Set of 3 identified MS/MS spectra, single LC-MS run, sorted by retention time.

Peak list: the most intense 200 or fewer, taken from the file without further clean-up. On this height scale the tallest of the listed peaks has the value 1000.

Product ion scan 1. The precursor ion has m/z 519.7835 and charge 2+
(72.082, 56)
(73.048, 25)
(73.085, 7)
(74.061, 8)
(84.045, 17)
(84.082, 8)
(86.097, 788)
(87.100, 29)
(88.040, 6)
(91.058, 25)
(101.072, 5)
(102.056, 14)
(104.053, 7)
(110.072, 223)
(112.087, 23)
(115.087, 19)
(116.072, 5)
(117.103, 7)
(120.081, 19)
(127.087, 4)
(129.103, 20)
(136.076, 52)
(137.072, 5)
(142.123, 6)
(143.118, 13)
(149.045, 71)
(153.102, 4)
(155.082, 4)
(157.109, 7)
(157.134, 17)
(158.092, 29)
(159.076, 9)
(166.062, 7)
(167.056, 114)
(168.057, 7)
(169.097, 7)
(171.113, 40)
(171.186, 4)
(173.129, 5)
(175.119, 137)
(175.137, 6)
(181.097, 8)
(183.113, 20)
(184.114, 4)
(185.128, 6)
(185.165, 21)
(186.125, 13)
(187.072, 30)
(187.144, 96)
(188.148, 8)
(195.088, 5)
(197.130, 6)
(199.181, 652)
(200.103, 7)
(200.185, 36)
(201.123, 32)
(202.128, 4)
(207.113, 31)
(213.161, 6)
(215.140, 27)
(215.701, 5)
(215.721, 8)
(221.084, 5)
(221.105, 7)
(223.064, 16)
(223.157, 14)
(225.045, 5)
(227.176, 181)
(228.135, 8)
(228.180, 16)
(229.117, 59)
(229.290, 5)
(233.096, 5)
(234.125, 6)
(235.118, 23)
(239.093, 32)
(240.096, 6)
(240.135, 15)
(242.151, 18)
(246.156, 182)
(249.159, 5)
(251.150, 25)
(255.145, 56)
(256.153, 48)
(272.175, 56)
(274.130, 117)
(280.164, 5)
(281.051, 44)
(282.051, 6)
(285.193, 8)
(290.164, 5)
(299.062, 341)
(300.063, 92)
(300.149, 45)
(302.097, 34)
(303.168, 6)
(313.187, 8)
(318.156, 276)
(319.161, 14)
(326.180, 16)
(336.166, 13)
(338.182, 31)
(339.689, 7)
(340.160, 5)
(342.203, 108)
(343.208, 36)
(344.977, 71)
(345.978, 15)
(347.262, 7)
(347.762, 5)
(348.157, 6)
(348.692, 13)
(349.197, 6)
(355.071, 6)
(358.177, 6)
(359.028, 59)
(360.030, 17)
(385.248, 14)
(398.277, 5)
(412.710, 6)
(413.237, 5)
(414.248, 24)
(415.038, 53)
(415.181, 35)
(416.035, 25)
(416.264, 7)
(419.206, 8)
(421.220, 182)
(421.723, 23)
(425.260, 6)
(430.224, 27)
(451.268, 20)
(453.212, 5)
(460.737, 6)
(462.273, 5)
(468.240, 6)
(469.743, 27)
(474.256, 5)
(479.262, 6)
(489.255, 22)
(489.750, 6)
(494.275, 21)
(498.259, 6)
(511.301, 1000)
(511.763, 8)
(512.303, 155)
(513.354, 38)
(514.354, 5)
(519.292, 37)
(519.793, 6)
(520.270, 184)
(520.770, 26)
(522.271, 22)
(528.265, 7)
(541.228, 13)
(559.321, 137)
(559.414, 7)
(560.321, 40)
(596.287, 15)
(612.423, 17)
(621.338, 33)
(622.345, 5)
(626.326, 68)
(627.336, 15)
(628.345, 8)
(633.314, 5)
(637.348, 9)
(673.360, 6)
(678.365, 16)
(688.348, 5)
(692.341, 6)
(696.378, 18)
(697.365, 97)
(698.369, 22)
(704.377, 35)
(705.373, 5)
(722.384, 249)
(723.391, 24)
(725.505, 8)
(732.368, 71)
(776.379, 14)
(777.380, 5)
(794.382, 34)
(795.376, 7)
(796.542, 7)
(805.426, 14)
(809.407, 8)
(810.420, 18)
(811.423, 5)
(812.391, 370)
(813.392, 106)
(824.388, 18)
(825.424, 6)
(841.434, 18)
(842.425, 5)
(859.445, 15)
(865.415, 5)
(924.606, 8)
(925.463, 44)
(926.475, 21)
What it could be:
* LLDADPAAPR - very high, 99%
Modifications: none; Error: +1.8 ppm; Share of listed intensity explained: 50%; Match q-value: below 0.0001; Organism: Frankia alni; Observed mass: 1037.552 Da
Labelled peaks:
| m/z | ion |
|---|---|
| 511.301 | y(5) |
| 86.097 | imm L/I |
| 199.181 | a(2) |
| 812.391 | y(8) |
| 227.176 | b(2) |
| 512.303 | y(5) isotope |
| 175.119 | y(1) |
| 342.203 | b(3) |
| 813.392 | y(8) isotope |
| 697.365 | y(7) |
| 626.326 | y(6) |
| 229.117 | int(LD) |
| 272.175 | y(2) |
| 255.145 | y(2)-NH3 |
| 256.153 | y(5) 2+ |
| 200.185 | a(2) isotope |
| 343.208 | b(3) isotope |
| 415.181 | int(LDAD) |
| 794.382 | y(8)-H2O |
| 302.097 | int(DAD) |
| 201.123 | int(LD-CO) |
| 187.072 | int(DA) |
| 87.100 | imm L/I isotope |
| 158.092 | y(1)-NH3 |
| 414.248 | y(4) |
| 112.087 | imm R-NH3 |
| 698.369 | y(7) isotope |
| 494.275 | y(5)-NH3 |
| 228.180 | b(2) isotope |
| 326.180 | y(3)-NH3 |
| 240.135 | int(PAA) |
| 385.248 | a(4) |
| 159.076 | int(DA-CO) |
| 157.109 | y(1)-H2O |
| 169.097 | int(PA) |
| 528.265 | b(5) |
| 88.040 | imm D |
| 413.237 | b(4) |
| 202.128 | int(LD-CO) isotope |
Likely interfering peptide: LGAALVPIRK, 2+, precursor 519.34. Ions: b(2) 171.113, b(3) 242.151, b(4) 313.187, y(4) 513.354, y(5) 612.423, y(6) 725.505, y(7) 796.542, y(9) 924.606

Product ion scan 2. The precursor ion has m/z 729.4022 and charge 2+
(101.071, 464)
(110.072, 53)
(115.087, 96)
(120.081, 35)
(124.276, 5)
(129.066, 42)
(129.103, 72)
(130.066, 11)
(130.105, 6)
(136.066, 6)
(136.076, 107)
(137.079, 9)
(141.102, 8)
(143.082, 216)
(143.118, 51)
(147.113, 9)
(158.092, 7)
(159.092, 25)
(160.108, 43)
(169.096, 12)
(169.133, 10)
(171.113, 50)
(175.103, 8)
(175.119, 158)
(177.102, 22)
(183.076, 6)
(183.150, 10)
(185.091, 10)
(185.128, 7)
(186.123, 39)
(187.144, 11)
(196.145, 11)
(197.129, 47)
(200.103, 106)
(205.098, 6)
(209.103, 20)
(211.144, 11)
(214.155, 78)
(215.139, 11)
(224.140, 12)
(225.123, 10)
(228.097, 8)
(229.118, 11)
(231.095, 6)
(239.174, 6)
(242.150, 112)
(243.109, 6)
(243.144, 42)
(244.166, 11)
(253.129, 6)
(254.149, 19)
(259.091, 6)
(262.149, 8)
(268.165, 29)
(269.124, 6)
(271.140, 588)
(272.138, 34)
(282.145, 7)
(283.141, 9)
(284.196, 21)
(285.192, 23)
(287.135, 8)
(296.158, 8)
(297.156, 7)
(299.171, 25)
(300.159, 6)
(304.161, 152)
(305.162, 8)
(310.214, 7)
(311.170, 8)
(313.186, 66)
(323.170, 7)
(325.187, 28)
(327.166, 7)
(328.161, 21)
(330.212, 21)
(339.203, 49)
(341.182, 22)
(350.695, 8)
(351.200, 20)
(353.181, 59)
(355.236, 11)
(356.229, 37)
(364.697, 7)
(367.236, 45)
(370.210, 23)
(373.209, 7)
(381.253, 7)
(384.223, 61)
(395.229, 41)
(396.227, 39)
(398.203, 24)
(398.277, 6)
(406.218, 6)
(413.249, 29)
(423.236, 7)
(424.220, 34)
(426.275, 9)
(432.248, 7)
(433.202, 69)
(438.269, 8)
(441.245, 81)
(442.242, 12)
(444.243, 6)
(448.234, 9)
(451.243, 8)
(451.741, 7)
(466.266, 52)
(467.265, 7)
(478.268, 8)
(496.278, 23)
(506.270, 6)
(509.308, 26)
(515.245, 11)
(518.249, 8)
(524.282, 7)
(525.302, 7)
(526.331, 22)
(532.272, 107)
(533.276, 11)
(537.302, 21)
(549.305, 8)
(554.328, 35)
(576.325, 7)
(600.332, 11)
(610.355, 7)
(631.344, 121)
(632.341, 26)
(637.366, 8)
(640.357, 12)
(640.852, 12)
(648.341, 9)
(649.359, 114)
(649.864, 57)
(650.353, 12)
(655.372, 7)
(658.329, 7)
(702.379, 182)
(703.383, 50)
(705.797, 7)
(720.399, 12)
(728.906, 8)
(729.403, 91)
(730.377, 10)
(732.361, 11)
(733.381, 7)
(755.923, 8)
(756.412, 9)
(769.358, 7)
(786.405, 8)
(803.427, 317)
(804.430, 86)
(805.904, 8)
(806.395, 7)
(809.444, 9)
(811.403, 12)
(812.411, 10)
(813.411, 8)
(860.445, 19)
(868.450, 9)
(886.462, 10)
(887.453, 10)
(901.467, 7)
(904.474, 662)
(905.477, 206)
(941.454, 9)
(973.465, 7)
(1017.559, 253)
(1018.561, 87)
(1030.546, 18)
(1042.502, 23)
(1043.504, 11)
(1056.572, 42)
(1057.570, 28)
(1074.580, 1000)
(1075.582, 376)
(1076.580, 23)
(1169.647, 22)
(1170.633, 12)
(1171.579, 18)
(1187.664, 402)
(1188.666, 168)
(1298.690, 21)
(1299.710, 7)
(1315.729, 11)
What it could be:
* AAQLGLTTAVVEER - very high, 99%
Modifications: none; Error: +0.9 ppm; Share of listed intensity explained: 80%; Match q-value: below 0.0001; Organism: Frankia alni; Observed mass: 1456.790 Da
Labelled peaks:
| m/z | ion |
|---|---|
| 1074.580 | y(10) |
| 904.474 | y(8) |
| 271.140 | b(3) |
| 101.071 | imm Q |
| 1187.664 | y(11) |
| 1075.582 | y(10) isotope |
| 803.427 | y(7) |
| 1017.559 | y(9) |
| 143.082 | b(2) |
| 905.477 | y(8) isotope |
| 702.379 | y(6) |
| 1188.666 | y(11) isotope |
| 175.119 | y(1) |
| 304.161 | y(2) |
| 631.344 | y(5) |
| 649.359 | y(12)-H2O 2+ |
| 242.150 | int(QL) |
| 532.272 | y(4) |
| 200.103 | int(AQ) |
| 115.087 | a(2) |
| 729.403 | p 2+ |
| 1018.561 | y(9) isotope |
| 804.430 | y(7) isotope |
| 441.245 | b(5) |
| 214.155 | int(QL-CO) |
| 433.202 | y(3) |
| 313.186 | int(AQL) |
| 384.223 | b(4) |
| 649.864 | y(12)-H2O 2+ isotope |
| 143.118 | int(LG-CO) |
| 171.113 | int(LG) |
| 703.383 | y(6) isotope |
| 197.129 | int(LT-H2O) |
| 1056.572 | y(10)-H2O |
| 243.144 | a(3) |
| 356.229 | a(4) |
| 554.328 | b(6) |
| 424.220 | b(5)-NH3 |
| 413.249 | a(5) |
| 1057.570 | y(10)-H2O isotope |
| 632.341 | y(5) isotope |
| 299.171 | int(QLG) |
| 1076.580 | y(10) 2nd isotope |
| 370.210 | int(AQLG) |
| 526.331 | a(6) |
| 1169.647 | y(11)-H2O |
| 284.196 | int(LGL) |
| 537.302 | b(6)-NH3 |
| 1298.690 | y(12)-NH3 |
| 1170.633 | y(11)-NH3 |
| 720.399 | p-H2O 2+ |
| 533.276 | y(4) isotope |
| 515.245 | y(4)-NH3 |
| 1315.729 | y(12) |
| 215.139 | int(LT) |
| 187.144 | int(LT-CO) |
| 229.118 | int(VE) |
| 887.453 | y(8)-NH3 |
| 886.462 | y(8)-H2O |
| 305.162 | y(2) isotope |
| 637.366 | b(7)-H2O |
| 287.135 | y(2)-NH3 |
| 786.405 | y(7)-NH3 |
| 373.209 | int(GLTT) |
| 158.092 | y(1)-NH3 |
| 423.236 | b(5)-H2O |
| 655.372 | b(7) |
| 259.091 | int(EE) |
| 253.129 | b(3)-H2O |

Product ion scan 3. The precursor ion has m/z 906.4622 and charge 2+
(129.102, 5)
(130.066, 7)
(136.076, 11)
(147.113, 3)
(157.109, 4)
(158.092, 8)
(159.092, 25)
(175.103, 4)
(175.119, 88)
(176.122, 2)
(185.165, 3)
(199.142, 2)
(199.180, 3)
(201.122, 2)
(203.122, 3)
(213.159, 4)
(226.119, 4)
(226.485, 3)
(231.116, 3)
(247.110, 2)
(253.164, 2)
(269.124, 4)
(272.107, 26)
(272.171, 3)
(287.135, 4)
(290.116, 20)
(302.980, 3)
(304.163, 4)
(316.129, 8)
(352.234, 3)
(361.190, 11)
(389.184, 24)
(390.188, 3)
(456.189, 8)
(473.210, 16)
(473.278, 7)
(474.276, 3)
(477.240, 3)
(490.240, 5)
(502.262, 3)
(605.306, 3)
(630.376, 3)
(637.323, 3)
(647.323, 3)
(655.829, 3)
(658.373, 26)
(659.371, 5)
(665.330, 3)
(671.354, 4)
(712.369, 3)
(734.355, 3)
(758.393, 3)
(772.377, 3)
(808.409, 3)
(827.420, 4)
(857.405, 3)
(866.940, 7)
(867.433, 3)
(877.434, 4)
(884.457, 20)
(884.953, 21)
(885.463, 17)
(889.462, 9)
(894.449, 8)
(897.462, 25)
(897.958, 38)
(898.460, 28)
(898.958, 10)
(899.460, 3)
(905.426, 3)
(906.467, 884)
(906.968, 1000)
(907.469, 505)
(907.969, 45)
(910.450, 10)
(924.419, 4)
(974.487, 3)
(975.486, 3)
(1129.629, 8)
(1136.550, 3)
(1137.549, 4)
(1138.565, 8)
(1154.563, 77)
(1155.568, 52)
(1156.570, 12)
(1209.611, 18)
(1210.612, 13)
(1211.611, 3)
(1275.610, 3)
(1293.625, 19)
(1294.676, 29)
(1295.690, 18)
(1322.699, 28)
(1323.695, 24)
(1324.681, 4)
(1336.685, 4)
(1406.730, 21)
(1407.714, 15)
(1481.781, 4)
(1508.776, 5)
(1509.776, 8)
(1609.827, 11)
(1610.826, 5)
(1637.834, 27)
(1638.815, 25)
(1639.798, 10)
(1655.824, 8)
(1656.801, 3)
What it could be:
* GTMVIRPYGYAIWER - high, 90%
Modifications: none; Error: -5.0 ppm; Share of listed intensity explained: 91%; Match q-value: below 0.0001; Organism: Frankia alni; Observed mass: 1810.910 Da
Labelled peaks:
| m/z | ion |
|---|---|
| 906.968 | p 2+ isotope |
| 906.467 | p 2+ |
| 907.469 | p 2+ 2nd isotope |
| 175.119 | y(1) |
| 1154.563 | y(9) |
| 1155.568 | y(9) isotope |
| 907.969 | p 2+ 3rd isotope |
| 897.958 | p-NH3 2+ |
| 1322.699 | b(12) |
| 898.460 | p-NH3 2+ isotope |
| 1637.834 | b(14) |
| 272.107 | b(3)-H2O |
| 658.373 | b(6) |
| 159.092 | imm W |
| 897.462 | p-H2O 2+ |
| 389.184 | b(4) |
| 1323.695 | b(12) isotope |
| 1406.730 | y(11)-NH3 |
| 290.116 | b(3) |
| 1293.625 | y(10)-NH3 |
| 1209.611 | b(11) |
| 473.210 | y(3)-NH3 |
| 1210.612 | b(11) isotope |
| 1156.570 | y(9) 2nd isotope |
| 1609.827 | a(14) |
| 136.076 | imm Y |
| 361.190 | a(4) |
| 898.958 | p-NH3 2+ 2nd isotope |
| 316.129 | int(WE) |
| 1509.776 | b(13) isotope |
| 1138.565 | b(10) |
| 158.092 | y(1)-NH3 |
| 894.449 | y(7) |
| 490.240 | y(3) |
| 659.371 | b(6) isotope |
| 1508.776 | b(13) |
| 1610.826 | a(14) isotope |
| 287.135 | y(2)-NH3 |
| 213.159 | int(VI) |
| 827.420 | y(13) 2+ |
| 1137.549 | y(9)-NH3 |
| 157.109 | y(1)-H2O |
| 877.434 | y(7)-NH3 |
| 304.163 | y(2) |
| 899.460 | p-NH3 2+ 3rd isotope |
| 185.165 | int(VI-CO) |
| 1211.611 | b(11) 2nd isotope |
| 231.116 | int(MV) |
| 390.188 | b(4) isotope |
| 203.122 | int(MV-CO) |
| 502.262 | b(5) |
| 630.376 | a(6) |
| 665.330 | int(PYGYAI) |
| 1136.550 | y(9)-H2O |
| 605.306 | b(11) 2+ |
| 647.323 | y(10)-NH3 2+ |
| 712.369 | y(11) 2+ |
| 474.276 | a(5) |
| 655.829 | y(10) 2+ |
| 176.122 | y(1) isotope |

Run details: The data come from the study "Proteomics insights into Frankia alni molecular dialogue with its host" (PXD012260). The sample material stems from Frankia alni ACN14a. Experimental condition: strain: ACN14a. Digested with trypsin. Acquired on Q Exactive.